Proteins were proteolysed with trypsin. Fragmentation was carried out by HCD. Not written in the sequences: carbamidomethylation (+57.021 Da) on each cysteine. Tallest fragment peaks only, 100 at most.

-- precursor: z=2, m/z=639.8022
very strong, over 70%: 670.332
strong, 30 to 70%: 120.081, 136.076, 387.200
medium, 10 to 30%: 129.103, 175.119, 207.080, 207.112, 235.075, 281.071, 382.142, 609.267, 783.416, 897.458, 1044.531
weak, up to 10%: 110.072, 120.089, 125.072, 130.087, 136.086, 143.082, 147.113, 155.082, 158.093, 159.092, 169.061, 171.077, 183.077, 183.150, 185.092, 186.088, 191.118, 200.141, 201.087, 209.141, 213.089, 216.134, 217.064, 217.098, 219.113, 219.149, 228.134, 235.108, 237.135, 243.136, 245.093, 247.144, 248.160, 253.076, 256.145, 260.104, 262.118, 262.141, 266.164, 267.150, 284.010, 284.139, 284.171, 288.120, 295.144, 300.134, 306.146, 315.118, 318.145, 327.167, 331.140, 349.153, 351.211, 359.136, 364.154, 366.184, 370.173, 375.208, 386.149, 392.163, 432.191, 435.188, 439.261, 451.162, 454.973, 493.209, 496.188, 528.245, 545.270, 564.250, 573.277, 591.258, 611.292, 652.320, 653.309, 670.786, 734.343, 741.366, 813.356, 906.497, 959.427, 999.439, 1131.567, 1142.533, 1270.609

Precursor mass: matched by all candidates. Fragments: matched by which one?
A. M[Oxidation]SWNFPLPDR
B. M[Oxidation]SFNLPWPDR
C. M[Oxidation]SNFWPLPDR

Final answer: B, M[Oxidation]SFNLPWPDR. Match counts for b and y ions: 5 for A, 12 for B and 7 for C.

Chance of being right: 99%
Peak annotations: 175.119 -> y1; 387.200 -> y3; 573.277 -> y4; 670.332 -> y5; 783.416 -> y6; 897.458 -> y7; 1044.531 -> y8; 1131.567 -> y9; 235.075 -> b2; 382.142 -> b3; 496.188 -> b4; 609.267 -> b5; 158.093 -> y1-NH3; 370.173 -> y3-NH3; 652.320 -> y5-H2O; 653.309 -> y5-NH3; 171.077 -> b2-CH4SO; 217.064 -> b2-H2O; 318.145 -> b3-CH4SO; 432.191 -> b4-CH4SO; 545.270 -> b5-CH4SO; 591.258 -> b5-H2O; 207.080 -> a2; 185.092 -> int. PD-CO; 200.141 -> int. NL-CO; 207.112 -> int. SF-CO; 213.089 -> int. PD; 217.098 -> int. SF-H2O; 228.134 -> int. NL; 235.108 -> int. SF; 256.145 -> int. PW-CO; 262.118 -> int. FN; 284.139 -> int. PW; 331.140 -> int. SFN-H2O; 349.153 -> int. SFN; 120.081 -> immonium F; 159.092 -> immonium W